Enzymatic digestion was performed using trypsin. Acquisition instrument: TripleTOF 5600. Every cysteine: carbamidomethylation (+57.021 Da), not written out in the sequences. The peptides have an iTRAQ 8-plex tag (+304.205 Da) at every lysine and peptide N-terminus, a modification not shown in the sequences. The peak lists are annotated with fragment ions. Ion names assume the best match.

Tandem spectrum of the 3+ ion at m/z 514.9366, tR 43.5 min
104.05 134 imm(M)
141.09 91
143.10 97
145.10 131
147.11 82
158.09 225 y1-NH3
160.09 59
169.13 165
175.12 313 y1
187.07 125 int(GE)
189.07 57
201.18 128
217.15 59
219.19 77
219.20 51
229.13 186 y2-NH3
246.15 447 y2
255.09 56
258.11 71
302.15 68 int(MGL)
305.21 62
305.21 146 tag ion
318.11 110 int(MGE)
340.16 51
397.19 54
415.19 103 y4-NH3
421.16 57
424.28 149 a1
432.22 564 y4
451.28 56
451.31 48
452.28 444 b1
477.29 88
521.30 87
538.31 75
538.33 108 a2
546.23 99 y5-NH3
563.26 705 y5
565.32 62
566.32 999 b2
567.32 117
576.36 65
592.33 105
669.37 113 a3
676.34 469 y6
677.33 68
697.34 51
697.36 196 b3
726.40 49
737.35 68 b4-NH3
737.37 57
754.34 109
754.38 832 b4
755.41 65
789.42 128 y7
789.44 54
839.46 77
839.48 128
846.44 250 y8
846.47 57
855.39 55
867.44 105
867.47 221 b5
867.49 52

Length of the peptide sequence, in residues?
A total of 11 residues.

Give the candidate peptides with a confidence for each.
1. FNMGLLMGEAR, very strong